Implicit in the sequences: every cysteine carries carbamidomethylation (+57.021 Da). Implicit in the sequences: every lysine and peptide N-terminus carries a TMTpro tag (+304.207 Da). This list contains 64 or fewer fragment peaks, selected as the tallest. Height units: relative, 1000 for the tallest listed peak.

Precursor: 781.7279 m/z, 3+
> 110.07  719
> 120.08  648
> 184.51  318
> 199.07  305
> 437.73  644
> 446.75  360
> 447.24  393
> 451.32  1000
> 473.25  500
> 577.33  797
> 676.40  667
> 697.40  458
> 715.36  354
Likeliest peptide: M[+15.9949]RHFSEHPSMSNMK [about even, 60%]
Measured neutral mass: 2342.162 Da
Annotation:
- 110.07: imm(H)
- 120.08: imm(F)
- 437.73: b4-H2O++
- 446.75: b4++
- 447.24: b4++ iso1
- 451.32: y1
- 715.36: b9++

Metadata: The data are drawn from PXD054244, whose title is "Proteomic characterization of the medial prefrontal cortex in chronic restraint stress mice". Sample from Mus musculus. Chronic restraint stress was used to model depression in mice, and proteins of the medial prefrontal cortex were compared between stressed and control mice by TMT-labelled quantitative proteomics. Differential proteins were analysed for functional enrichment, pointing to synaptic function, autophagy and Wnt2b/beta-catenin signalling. The sample: material: medial prefrontal cortex. Cleavage enzyme: trypsin. What were the spectra measured on? Orbitrap Fusion Lumos.